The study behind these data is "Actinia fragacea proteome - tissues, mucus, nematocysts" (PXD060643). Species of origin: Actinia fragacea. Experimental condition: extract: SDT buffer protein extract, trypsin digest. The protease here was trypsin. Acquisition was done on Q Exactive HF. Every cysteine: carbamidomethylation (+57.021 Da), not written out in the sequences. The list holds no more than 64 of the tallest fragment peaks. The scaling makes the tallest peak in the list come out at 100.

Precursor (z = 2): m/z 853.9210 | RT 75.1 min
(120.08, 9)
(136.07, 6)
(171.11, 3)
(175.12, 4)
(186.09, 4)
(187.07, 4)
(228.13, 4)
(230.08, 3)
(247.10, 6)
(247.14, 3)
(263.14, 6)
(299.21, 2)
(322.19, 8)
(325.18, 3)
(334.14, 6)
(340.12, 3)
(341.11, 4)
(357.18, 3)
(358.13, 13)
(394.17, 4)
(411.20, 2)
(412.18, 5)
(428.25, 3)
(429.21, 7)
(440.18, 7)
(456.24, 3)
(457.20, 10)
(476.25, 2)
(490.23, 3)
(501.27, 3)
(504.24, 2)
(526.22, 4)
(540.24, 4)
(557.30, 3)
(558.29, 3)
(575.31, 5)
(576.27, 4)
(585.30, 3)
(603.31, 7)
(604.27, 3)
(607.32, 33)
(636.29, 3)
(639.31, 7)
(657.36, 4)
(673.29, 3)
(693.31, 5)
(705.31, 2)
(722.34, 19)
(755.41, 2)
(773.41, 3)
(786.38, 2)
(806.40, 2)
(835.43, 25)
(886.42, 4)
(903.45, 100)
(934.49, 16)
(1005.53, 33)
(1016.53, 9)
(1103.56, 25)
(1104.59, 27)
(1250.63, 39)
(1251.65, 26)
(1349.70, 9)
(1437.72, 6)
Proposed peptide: N[Deamidated]GGQVFSIPLGGMCIR
Estimated confidence: 95%
Mass error: -0.3 ppm | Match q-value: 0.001 | From protein: Proteasome subunit beta (LOC116299225, A0A6P8I584) | Residues: 135-150 | Observed mass: 1705.827 Da | Residues whose order the peaks leave open: N1-G3, G12-I15
Peak annotations: 903.45 = y8 | 1250.63 = y11 | 1103.56 = y10 | 358.13 = b4 | 457.20 = b5 | 1016.53 = y9 | 1349.70 = y12 | 120.08 = F immonium | 440.18 = b5-NH3 | 429.21 = a5 | 693.31 = y6 | 576.27 = a6 | 886.42 = y8-NH3 | 341.11 = b4-NH3 | 186.09 = internal-GQ | 175.12 = y1 | 228.13 = internal-QV | 604.27 = b6 | 230.08 = b3 | 673.29 = b7-H2O | 340.12 = b4-H2O | 247.14 = internal-VF | 325.18 = internal-PLGG | 171.11 = internal-LG | 636.29 = y5 | 786.38 = b8-H2O | 806.40 = y7